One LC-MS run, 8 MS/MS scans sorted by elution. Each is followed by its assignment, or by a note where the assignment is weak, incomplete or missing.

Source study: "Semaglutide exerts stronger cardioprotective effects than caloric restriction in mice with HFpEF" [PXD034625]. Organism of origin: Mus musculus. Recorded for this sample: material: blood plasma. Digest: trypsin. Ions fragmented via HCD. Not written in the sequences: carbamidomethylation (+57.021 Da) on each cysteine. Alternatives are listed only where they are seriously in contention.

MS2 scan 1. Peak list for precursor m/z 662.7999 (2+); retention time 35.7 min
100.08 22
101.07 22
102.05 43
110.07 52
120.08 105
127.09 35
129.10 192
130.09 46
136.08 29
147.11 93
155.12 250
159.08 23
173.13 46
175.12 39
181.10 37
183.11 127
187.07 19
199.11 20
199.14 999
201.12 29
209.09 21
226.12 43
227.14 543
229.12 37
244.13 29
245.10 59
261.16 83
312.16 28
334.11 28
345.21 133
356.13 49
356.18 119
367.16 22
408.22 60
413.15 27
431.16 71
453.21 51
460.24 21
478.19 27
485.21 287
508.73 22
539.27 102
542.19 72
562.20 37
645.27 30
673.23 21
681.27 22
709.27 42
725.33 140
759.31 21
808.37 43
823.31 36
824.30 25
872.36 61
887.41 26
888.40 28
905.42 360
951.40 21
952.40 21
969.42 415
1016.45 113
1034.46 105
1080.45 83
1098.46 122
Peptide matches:
  (+26.02)-TVEPM(+15.99)GEMFNK: 0.65
Peak labels:
100.08 22 a1
101.07 22 unassigned
102.05 43 immonium E
110.07 52 unassigned
120.08 105 immonium F
127.09 35 unassigned
129.10 192 y1-H2O
130.09 46 y1-NH3
136.08 29 unassigned
147.11 93 y1
155.12 250 unassigned
159.08 23 int. GE-CO
173.13 46 unassigned
175.12 39 unassigned
181.10 37 unassigned
183.11 127 unassigned
187.07 19 int. GE
199.11 20 unassigned
199.14 999 a2
201.12 29 int. VE-CO
209.09 21 unassigned
226.12 43 unassigned
227.14 543 b2
229.12 37 int. VE
244.13 29 y2-NH3
245.10 59 int. PM(+15.99)
261.16 83 y2
312.16 28 unassigned
334.11 28 int. M(+15.99)GE
345.21 133 unassigned
356.13 49 unassigned
356.18 119 b3
367.16 22 unassigned
408.22 60 y3
413.15 27 unassigned
431.16 71 int. EPM(+15.99)G
453.21 51 y8-CH4SO 2+
460.24 21 unassigned
478.19 27 unassigned
485.21 287 y8 2+
508.73 22 unassigned
539.27 102 y4
542.19 72 unassigned
562.20 37 int. PM(+15.99)GEM
645.27 30 unassigned
673.23 21 unassigned
681.27 22 unassigned
709.27 42 int. PM(+15.99)GEMF
725.33 140 y6
759.31 21 unassigned
808.37 43 y7-CH4SO
823.31 36 unassigned
824.30 25 unassigned
872.36 61 y7
887.41 26 unassigned
888.40 28 unassigned
905.42 360 y8-CH4SO
951.40 21 y8-H2O
952.40 21 y8-NH3
969.42 415 y8
1016.45 113 unassigned
1034.46 105 y9-CH4SO
1080.45 83 y9-H2O
1098.46 122 y9

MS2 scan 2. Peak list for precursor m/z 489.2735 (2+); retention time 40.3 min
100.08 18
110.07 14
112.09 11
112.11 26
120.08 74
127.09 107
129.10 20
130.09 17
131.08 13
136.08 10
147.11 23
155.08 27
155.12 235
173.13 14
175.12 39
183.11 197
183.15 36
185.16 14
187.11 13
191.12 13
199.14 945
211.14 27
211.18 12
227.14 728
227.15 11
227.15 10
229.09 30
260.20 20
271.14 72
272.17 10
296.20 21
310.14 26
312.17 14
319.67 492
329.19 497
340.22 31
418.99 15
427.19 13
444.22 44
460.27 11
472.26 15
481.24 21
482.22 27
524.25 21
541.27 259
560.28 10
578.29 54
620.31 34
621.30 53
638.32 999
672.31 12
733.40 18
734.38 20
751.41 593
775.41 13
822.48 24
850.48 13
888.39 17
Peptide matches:
  (+26.02)-TVLPPDGPR: 0.85
PTMs: an acetaldehyde adduct on the N-terminus
Peak labels:
100.08 18 a1
110.07 14 unassigned
112.09 11 immonium R-NH3
112.11 26 unassigned
120.08 74 unassigned
127.09 107 int. GP-CO
129.10 20 unassigned
130.09 17 unassigned
131.08 13 unassigned
136.08 10 unassigned
147.11 23 unassigned
155.08 27 int. GP
155.12 235 unassigned
173.13 14 unassigned
175.12 39 y1
183.11 197 unassigned
183.15 36 int. LP-CO
185.16 14 unassigned
187.11 13 unassigned
191.12 13 unassigned
199.14 945 a2
211.14 27 int. LP
211.18 12 unassigned
227.14 728 b2
227.15 11 unassigned
227.15 10 unassigned
229.09 30 unassigned
260.20 20 unassigned
271.14 72 y5 2+
272.17 10 y2
296.20 21 unassigned
310.14 26 int. PPD
312.17 14 y3-NH3
319.67 492 y6 2+
329.19 497 y3
340.22 31 b3
418.99 15 unassigned
427.19 13 y4-NH3
444.22 44 y4
460.27 11 unassigned
472.26 15 unassigned
481.24 21 unassigned
482.22 27 unassigned
524.25 21 y5-NH3
541.27 259 y5
560.28 10 unassigned
578.29 54 unassigned
620.31 34 y6-H2O
621.30 53 y6-NH3
638.32 999 y6
672.31 12 unassigned
733.40 18 y7-H2O
734.38 20 y7-NH3
751.41 593 y7
775.41 13 unassigned
822.48 24 unassigned
850.48 13 y8
888.39 17 unassigned

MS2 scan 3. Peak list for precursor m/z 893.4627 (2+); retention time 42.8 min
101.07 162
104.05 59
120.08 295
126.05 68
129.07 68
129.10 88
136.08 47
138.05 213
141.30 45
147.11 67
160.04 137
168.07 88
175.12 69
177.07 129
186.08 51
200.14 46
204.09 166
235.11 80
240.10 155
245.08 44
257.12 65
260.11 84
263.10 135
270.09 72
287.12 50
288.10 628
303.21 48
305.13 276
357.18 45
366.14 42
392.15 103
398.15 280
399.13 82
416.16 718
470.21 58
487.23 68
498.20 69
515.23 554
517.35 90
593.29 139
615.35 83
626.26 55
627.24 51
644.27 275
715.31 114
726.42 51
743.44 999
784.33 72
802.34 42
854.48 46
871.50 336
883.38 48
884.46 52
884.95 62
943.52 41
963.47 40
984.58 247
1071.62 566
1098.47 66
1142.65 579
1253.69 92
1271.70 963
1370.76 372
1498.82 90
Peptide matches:
  (+27.99)-MQQVEASLQPETLRK: 0.75
Peak labels:
101.07 162 immonium Q
104.05 59 immonium M
120.08 295 unassigned
126.05 68 unassigned
129.07 68 unassigned
129.10 88 y1-H2O
136.08 47 unassigned
138.05 213 unassigned
141.30 45 unassigned
147.11 67 y1
160.04 137 b1
168.07 88 unassigned
175.12 69 unassigned
177.07 129 unassigned
186.08 51 unassigned
200.14 46 unassigned
204.09 166 unassigned
235.11 80 unassigned
240.10 155 unassigned
245.08 44 unassigned
257.12 65 int. QQ
260.11 84 a2
263.10 135 unassigned
270.09 72 b2-H2O
287.12 50 unassigned
288.10 628 b2
303.21 48 y2
305.13 276 unassigned
357.18 45 int. QVE
366.14 42 unassigned
392.15 103 unassigned
398.15 280 b3-H2O
399.13 82 b3-NH3
416.16 718 b3
470.21 58 unassigned
487.23 68 a4
498.20 69 b4-NH3
515.23 554 b4
517.35 90 y4
593.29 139 unassigned
615.35 83 unassigned
626.26 55 b5-H2O
627.24 51 b5-NH3
644.27 275 b5
715.31 114 b6
726.42 51 y6-NH3
743.44 999 y6
784.33 72 b7-H2O
802.34 42 b7
854.48 46 y7-NH3
871.50 336 y7
883.38 48 unassigned
884.46 52 precursor-H2O 2+
884.95 62 precursor-NH3 2+
943.52 41 unassigned
963.47 40 unassigned
984.58 247 y8
1071.62 566 y9
1098.47 66 unassigned
1142.65 579 y10
1253.69 92 y11-H2O
1271.70 963 y11
1370.76 372 y12
1498.82 90 y13

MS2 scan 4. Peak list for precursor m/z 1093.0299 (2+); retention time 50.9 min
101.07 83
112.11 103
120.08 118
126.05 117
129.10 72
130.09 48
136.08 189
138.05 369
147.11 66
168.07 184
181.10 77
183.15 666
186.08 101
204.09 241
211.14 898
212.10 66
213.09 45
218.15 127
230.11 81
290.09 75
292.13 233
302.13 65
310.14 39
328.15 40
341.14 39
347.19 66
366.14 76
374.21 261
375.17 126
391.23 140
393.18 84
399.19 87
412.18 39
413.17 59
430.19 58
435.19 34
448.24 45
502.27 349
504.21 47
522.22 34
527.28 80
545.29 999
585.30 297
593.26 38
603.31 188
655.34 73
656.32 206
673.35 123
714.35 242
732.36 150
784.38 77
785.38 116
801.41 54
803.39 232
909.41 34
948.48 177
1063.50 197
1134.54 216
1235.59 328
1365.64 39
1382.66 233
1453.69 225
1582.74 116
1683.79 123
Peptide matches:
  (+26.02)-ALYQTEAFTADFQQPTEAK: 0.85
PTMs: an acetaldehyde adduct on the N-terminus
Protein: Serine protease inhibitor A3K (Serpina3k, P07759)
Organism: Mus musculus
Peak labels:
101.07 83 immonium Q
112.11 103 unassigned
120.08 118 immonium F
126.05 117 unassigned
129.10 72 y1-H2O
130.09 48 y1-NH3
136.08 189 immonium Y
138.05 369 unassigned
147.11 66 y1
168.07 184 unassigned
181.10 77 unassigned
183.15 666 a2
186.08 101 unassigned
204.09 241 unassigned
211.14 898 b2
212.10 66 int. QT-H2O
213.09 45 unassigned
218.15 127 y2
230.11 81 int. QT
290.09 75 unassigned
292.13 233 int. YQ
302.13 65 int. TEA
310.14 39 int. PTE-H2O
328.15 40 int. PTE
341.14 39 unassigned
347.19 66 y3
366.14 76 unassigned
374.21 261 b3
375.17 126 int. YQT-H2O
391.23 140 unassigned
393.18 84 int. YQT
399.19 87 int. PTEA
412.18 39 unassigned
413.17 59 unassigned
430.19 58 int. QTEA
435.19 34 int. FTAD
448.24 45 y4
502.27 349 b4
504.21 47 unassigned
522.22 34 int. YQTE
527.28 80 y5-H2O
545.29 999 y5
585.30 297 b5-H2O
593.26 38 unassigned
603.31 188 b5
655.34 73 y6-H2O
656.32 206 y6-NH3
673.35 123 y6
714.35 242 b6-H2O
732.36 150 b6
784.38 77 y7-NH3
785.38 116 b7-H2O
801.41 54 y7
803.39 232 b7
909.41 34 unassigned
948.48 177 y8
1063.50 197 y9
1134.54 216 y10
1235.59 328 y11
1365.64 39 y12-NH3
1382.66 233 y12
1453.69 225 y13
1582.74 116 y14
1683.79 123 y15

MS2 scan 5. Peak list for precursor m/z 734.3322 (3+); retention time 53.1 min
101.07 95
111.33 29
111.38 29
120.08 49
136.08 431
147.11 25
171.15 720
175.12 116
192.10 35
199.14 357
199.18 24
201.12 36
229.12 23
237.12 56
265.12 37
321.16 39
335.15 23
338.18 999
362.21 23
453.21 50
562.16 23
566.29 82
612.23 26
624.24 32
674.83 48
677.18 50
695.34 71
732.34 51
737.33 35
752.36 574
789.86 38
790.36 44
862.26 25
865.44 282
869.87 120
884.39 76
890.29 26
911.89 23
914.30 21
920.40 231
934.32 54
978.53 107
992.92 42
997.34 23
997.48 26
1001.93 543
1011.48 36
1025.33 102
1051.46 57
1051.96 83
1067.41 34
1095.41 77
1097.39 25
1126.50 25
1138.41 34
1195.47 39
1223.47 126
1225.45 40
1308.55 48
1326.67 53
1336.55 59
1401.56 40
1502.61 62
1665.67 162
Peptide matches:
  VVYTCDDGYQLLGEIDYR with a sodium ion in place of a proton (+21.982 Da); the site is not settled: 0.90
Protein: Complement factor H (Cfh, P06909)
Organism: Mus musculus
Peak labels:
101.07 95 immonium Q
111.33 29 unassigned
111.38 29 unassigned
120.08 49 unassigned
136.08 431 immonium Y
147.11 25 unassigned
171.15 720 a2
175.12 116 y1
192.10 35 unassigned
199.14 357 b2
199.18 24 unassigned
201.12 36 int. ID-CO
229.12 23 int. ID
237.12 56 int. YT-CO
265.12 37 int. YT
321.16 39 y2-NH3
335.15 23 unassigned
338.18 999 y2
362.21 23 b3
453.21 50 y3
562.16 23 unassigned
566.29 82 y4
612.23 26 unassigned
624.24 32 unassigned
674.83 48 unassigned
677.18 50 unassigned
695.34 71 y5
732.34 51 y12 2+
737.33 35 unassigned
752.36 574 y6
789.86 38 y13 2+
790.36 44 y13 2+ 13C
862.26 25 unassigned
865.44 282 y7
869.87 120 y14 2+
884.39 76 unassigned
890.29 26 unassigned
911.89 23 y15-NH3 2+
914.30 21 unassigned
920.40 231 y15 2+
934.32 54 unassigned
978.53 107 y8
992.92 42 y16-H2O 2+
997.34 23 unassigned
997.48 26 unassigned
1001.93 543 y16 2+
1011.48 36 unassigned
1025.33 102 unassigned
1051.46 57 y17 2+
1051.96 83 y17 2+ 13C
1067.41 34 a9
1095.41 77 b9
1097.39 25 unassigned
1126.50 25 unassigned
1138.41 34 unassigned
1195.47 39 a10
1223.47 126 b10
1225.45 40 unassigned
1308.55 48 a11
1326.67 53 y11
1336.55 59 b11
1401.56 40 unassigned
1502.61 62 unassigned
1665.67 162 unassigned

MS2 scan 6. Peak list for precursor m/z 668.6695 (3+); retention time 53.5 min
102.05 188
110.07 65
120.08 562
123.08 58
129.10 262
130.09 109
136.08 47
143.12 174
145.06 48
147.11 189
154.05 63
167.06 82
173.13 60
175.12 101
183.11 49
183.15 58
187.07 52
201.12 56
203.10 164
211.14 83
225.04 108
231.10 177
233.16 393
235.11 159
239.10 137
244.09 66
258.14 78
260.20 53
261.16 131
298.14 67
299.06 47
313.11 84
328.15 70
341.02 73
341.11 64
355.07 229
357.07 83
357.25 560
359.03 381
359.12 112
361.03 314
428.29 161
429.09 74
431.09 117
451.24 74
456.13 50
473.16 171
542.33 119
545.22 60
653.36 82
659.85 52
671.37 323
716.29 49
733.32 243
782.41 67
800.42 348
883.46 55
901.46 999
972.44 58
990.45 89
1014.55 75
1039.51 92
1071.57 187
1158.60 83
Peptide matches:
  IFNS(+27.99)GADLSGITEENAPLK: 0.80
Peak labels:
102.05 188 immonium E
110.07 65 unassigned
120.08 562 immonium F
123.08 58 unassigned
129.10 262 y1-H2O
130.09 109 y1-NH3
136.08 47 unassigned
143.12 174 unassigned
145.06 48 int. SG
147.11 189 y1
154.05 63 unassigned
167.06 82 unassigned
173.13 60 int. LS-CO
175.12 101 unassigned
183.11 49 int. LS-H2O
183.15 58 int. PL-CO
187.07 52 int. AD
201.12 56 int. LS
203.10 164 int. TE-CO
211.14 83 int. PL
225.04 108 unassigned
231.10 177 int. TE
233.16 393 a2
235.11 159 unassigned
239.10 137 unassigned
244.09 66 int. EN
258.14 78 int. LSG
260.20 53 y2
261.16 131 b2
298.14 67 unassigned
299.06 47 unassigned
313.11 84 unassigned
328.15 70 unassigned
341.02 73 unassigned
341.11 64 unassigned
355.07 229 unassigned
357.07 83 unassigned
357.25 560 y3
359.03 381 unassigned
359.12 112 int. S(+27.99)GAD
361.03 314 unassigned
428.29 161 y4
429.09 74 unassigned
431.09 117 unassigned
451.24 74 y8 2+
456.13 50 unassigned
473.16 171 unassigned
542.33 119 y5
545.22 60 unassigned
653.36 82 y6-H2O
659.85 52 unassigned
671.37 323 y6
716.29 49 b7-NH3
733.32 243 b7
782.41 67 y7-H2O
800.42 348 y7
883.46 55 y8-H2O
901.46 999 y8
972.44 58 b10-H2O
990.45 89 b10
1014.55 75 y9
1039.51 92 unassigned
1071.57 187 y10
1158.60 83 y11

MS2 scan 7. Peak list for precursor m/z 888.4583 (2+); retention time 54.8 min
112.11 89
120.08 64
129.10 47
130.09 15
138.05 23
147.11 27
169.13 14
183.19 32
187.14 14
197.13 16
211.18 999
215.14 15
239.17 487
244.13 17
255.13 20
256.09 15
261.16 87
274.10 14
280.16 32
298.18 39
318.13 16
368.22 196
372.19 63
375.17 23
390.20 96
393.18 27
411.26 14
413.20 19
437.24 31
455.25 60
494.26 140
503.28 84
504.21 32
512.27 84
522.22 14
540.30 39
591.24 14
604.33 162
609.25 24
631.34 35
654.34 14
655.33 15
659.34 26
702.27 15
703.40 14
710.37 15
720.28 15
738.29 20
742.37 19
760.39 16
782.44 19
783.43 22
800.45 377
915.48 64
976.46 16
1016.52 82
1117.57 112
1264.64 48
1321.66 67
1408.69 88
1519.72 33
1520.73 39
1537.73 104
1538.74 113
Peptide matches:
  (+26.02)-LVESGFTTDPVTIENK: 0.85
PTMs: an acetaldehyde adduct on the N-terminus
Protein: Immunoglobulin heavy constant mu (Ighm, P01872)
Organism: Mus musculus
Peak labels:
112.11 89 a1
120.08 64 immonium F
129.10 47 y1-H2O
130.09 15 y1-NH3
138.05 23 unassigned
147.11 27 y1
169.13 14 int. PV-CO
183.19 32 unassigned
187.14 14 int. TI-CO
197.13 16 int. PV
211.18 999 a2
215.14 15 int. TI
239.17 487 b2
244.13 17 y2-NH3
255.13 20 unassigned
256.09 15 int. ESG-H2O
261.16 87 y2
274.10 14 int. ESG
280.16 32 int. PVT-H2O
298.18 39 int. PVT
318.13 16 int. TTD
368.22 196 b3
372.19 63 y3-H2O
375.17 23 unassigned
390.20 96 y3
393.18 27 int. SGFT
411.26 14 int. PVTI
413.20 19 int. TDPV
437.24 31 b4-H2O
455.25 60 b4
494.26 140 b5-H2O
503.28 84 y4
504.21 32 unassigned
512.27 84 b5
522.22 14 unassigned
540.30 39 int. PVTIE
591.24 14 unassigned
604.33 162 y5
609.25 24 unassigned
631.34 35 a6
654.34 14 int. PVTIEN
655.33 15 unassigned
659.34 26 b6
702.27 15 unassigned
703.40 14 y6
710.37 15 unassigned
720.28 15 unassigned
738.29 20 unassigned
742.37 19 b7-H2O
760.39 16 b7
782.44 19 y7-H2O
783.43 22 y7-NH3
800.45 377 y7
915.48 64 y8
976.46 16 b9
1016.52 82 y9
1117.57 112 y10
1264.64 48 y11
1321.66 67 y12
1408.69 88 y13
1519.72 33 y14-H2O
1520.73 39 y14-H2O 13C
1537.73 104 y14
1538.74 113 y14 13C

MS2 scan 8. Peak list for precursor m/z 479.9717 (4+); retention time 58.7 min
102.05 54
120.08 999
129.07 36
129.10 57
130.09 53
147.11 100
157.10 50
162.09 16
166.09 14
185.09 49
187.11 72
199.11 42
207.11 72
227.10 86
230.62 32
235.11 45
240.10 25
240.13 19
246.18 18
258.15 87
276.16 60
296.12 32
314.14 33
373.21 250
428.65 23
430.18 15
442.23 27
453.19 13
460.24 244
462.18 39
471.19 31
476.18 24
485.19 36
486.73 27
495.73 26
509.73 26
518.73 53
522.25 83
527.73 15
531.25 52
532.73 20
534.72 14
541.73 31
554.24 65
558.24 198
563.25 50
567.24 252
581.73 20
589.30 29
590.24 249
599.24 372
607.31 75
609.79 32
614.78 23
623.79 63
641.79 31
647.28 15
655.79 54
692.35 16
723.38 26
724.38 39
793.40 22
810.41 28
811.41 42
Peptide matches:
  EQLQDM(+15.99)GLIDLFSPEK and a calcium ion in place of two protons (+37.947 Da), position not fixed by the fragments: 0.40
Peak labels:
102.05 54 a1
120.08 999 immonium F
129.07 36 unassigned
129.10 57 y1-H2O
130.09 53 y1-NH3
147.11 100 y1
157.10 50 int. SP-CO
162.09 16 unassigned
166.09 14 unassigned
185.09 49 int. SP
187.11 72 y3 2+
199.11 42 int. PE-CO
207.11 72 int. FS-CO
227.10 86 int. PE
230.62 32 y4 2+
235.11 45 int. FS
240.10 25 b2-H2O
240.13 19 unassigned
246.18 18 unassigned
258.15 87 y2-H2O
276.16 60 y2
296.12 32 int. SPE-H2O
314.14 33 int. SPE
373.21 250 y3
428.65 23 unassigned
430.18 15 unassigned
442.23 27 y4-H2O
453.19 13 unassigned
460.24 244 y4
462.18 39 unassigned
471.19 31 unassigned
476.18 24 unassigned
485.19 36 unassigned
486.73 27 unassigned
495.73 26 unassigned
509.73 26 unassigned
518.73 53 unassigned
522.25 83 unassigned
527.73 15 unassigned
531.25 52 unassigned
532.73 20 unassigned
534.72 14 unassigned
541.73 31 unassigned
554.24 65 unassigned
558.24 198 unassigned
563.25 50 unassigned
567.24 252 unassigned
581.73 20 unassigned
589.30 29 y5-H2O
590.24 249 unassigned
599.24 372 unassigned
607.31 75 y5
609.79 32 unassigned
614.78 23 unassigned
623.79 63 unassigned
641.79 31 unassigned
647.28 15 unassigned
655.79 54 unassigned
692.35 16 unassigned
723.38 26 unassigned
724.38 39 unassigned
793.40 22 unassigned
810.41 28 unassigned
811.41 42 unassigned